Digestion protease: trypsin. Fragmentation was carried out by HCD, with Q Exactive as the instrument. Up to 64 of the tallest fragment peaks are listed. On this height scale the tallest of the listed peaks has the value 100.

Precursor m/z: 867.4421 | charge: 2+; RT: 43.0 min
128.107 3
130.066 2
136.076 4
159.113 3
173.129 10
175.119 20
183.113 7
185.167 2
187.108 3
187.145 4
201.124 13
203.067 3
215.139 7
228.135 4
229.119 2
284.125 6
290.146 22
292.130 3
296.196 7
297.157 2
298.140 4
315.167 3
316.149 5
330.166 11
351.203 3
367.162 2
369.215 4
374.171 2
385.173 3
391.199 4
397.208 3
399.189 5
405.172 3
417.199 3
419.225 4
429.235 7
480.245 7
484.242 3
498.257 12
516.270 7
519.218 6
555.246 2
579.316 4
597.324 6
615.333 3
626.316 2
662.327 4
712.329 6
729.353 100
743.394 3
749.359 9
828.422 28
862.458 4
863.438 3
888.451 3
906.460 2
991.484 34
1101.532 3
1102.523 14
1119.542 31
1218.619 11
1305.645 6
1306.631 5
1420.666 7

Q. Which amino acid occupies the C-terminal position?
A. Arginine, symbol R.

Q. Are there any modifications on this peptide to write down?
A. No modification to report.

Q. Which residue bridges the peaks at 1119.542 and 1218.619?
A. Observed difference: 99.077. Matching residue: valine (V). Residue mass: 99.068.

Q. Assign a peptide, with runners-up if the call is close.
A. VTLDSVQYVPINDDR
Est. probability: 0.99

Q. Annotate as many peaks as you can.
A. y1 (175.119), y2 (290.146), y3 (405.172), y4 (519.218), y6 (729.353), y7 (828.422), y8 (991.484), y9 (1119.542), y10 (1218.619), y11 (1305.645), y12 (1420.666), b2 (201.124), b4 (429.235), b5 (516.270), b6 (615.333), b7 (743.394), b8 (906.460), y6-NH3 (712.329), y9-H2O (1101.532), y9-NH3 (1102.523), b2-H2O (183.113), b3-H2O (296.196), b5-H2O (498.257), b6-H2O (597.324), b8-H2O (888.451), a2 (173.129), internal-SV-CO (159.113), internal-SV (187.108), internal-TL-CO (187.145), internal-DS (203.067), internal-TL (215.139), internal-VQ (228.135), internal-LD (229.119), internal-QY (292.130), internal-SVQ-H2O (297.157), internal-LDS-H2O (298.140), internal-SVQ (315.167), internal-LDS (316.149), internal-TLD (330.166), internal-VQY (391.199), internal-TLDS (417.199), internal-PINDD (555.246), Imm-Y (136.076)

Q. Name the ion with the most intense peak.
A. The peak at m/z 729.353 comes from y6, that is, the last 6 residues (PINDDR), charge 1+.

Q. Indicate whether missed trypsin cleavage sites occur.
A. There are none.

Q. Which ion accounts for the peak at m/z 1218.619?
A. m/z 1218.619 represents y10, namely the last 10 residues (VQYVPINDDR), charge 1+.